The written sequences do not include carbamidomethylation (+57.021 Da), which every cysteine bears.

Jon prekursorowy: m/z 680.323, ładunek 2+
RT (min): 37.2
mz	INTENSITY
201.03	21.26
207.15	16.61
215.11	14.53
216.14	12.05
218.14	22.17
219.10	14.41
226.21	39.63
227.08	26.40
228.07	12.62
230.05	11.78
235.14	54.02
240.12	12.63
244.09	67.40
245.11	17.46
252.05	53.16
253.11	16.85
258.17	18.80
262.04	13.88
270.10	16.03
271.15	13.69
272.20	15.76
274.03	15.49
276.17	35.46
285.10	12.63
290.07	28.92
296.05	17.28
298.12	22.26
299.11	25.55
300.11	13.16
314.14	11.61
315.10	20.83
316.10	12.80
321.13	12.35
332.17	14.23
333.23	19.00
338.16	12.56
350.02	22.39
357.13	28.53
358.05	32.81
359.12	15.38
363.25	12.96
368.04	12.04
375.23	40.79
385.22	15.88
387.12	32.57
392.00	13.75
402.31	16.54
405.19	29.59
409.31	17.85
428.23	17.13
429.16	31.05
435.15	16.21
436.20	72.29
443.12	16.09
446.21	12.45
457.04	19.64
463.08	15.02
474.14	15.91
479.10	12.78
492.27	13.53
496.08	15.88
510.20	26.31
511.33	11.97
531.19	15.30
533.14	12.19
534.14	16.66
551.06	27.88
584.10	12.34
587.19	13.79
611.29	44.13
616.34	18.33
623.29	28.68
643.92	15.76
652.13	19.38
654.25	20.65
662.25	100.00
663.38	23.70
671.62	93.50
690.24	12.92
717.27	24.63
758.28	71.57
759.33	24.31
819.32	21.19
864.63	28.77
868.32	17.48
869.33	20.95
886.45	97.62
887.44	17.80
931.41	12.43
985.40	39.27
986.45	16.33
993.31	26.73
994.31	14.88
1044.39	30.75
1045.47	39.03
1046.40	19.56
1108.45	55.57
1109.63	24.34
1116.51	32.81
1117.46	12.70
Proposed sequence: QDMVQFTTAYR (99%)
PTMs: none | Bond coverage: 8 of 10 | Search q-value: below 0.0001 | Precursor neutral mass: 1358.631 Da | Stretches of unproven order: Q1-D2, Y10-R11
Fragment matches:
886.45: y7
671.62: precursor-H2O 2+
758.28: y6
244.09: b2
611.29: y5
375.23: b3
985.40: y8
358.05: b3-NH3
1116.51: y9
357.13: b3-H2O
510.20: y4
759.33: y6 iso1
409.31: y3
887.44: y7 iso1
986.45: y8 iso1
474.14: b4
492.27: y4-H2O
1117.46: y9 iso1
338.16: y2
446.21: a4
321.13: y2-NH3
511.33: y4 iso1

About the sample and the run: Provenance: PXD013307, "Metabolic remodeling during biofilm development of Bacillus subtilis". Sample source (organism): Bacillus subtilis subsp. subtilis NCIB 3610 = ATCC 6051 = DSM 10. Experimental condition: strain: NCIB 3610; material: pellicle biofilm cells; time: 32 h. The protein sample was treated with trypsin for digestion. For these spectra the fragmentation method was HCD. Fragment masses are of low resolution, good to about 0.5 m/z.